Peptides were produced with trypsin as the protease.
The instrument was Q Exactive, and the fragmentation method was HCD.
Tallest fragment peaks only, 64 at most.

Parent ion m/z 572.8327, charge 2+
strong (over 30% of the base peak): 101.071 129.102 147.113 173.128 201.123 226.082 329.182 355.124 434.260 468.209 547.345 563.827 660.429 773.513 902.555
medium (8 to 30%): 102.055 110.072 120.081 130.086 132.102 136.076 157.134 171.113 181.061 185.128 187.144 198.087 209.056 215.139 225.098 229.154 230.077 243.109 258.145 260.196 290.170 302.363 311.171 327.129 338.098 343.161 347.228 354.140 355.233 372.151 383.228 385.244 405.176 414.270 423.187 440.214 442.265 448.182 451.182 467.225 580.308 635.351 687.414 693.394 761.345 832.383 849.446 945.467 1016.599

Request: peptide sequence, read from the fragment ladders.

The precursor ion (m/z 572.8327, charge 2+) has a neutral mass of 1143.651 Da.

Beginning at water plus a proton (19.018), read the y ions from the C-terminus:
y1 147.113: +128.095 = K
y2 260.196: +113.083 = L/I
y3 347.228: +87.032 = S
y4 434.260: +87.032 = S
y5 547.345: +113.085 = L/I
y6 660.429: +113.084 = L/I
y7 773.513: +113.084 = L/I
y8 902.555: +129.042 = E
y9 1016.599: +114.044 = N
Subtract the last y ion from the whole peptide (MH+): 128.06 = Q

With a proton (1.007) as the starting point, the b ladder from the N-terminus reads:
b2 243.109: +242.102 = a gap that could be N + Q
b3 372.151: +129.042 = E

QNELLISSLK is the matched peptide, and its calculated mass is 1143.650 Da. Note that the steps do not separate L from I.

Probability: 99%
Matched peaks:
147.113  y_1+
260.196  y_2+
347.228  y_3+
434.260  y_4+
547.345  y_5+
660.429  y_6+
773.513  y_7+
902.555  y_8+
1016.599  y_9+
243.109  b_2+
372.151  b_3+
129.102  y_1-H2O+
130.086  y_1-NH3+
225.098  b_2-H2O+
226.082  b_2-NH3+
354.140  b_3-H2O+
355.124  b_3-NH3+
467.225  b_4-H2O+
468.209  b_4-NH3+
580.308  b_5-H2O+
693.394  b_6-H2O+
101.071  a_1+
563.827  precursor-H2O++
102.055  imm E
Further peaks fit a co-eluting peptide: TVIAEALHYE (2+), giving b_2+ 201.123, b_4+ 385.244, y_3+ 448.182, y_6+ 761.345, y_7+ 832.383, y_8+ 945.467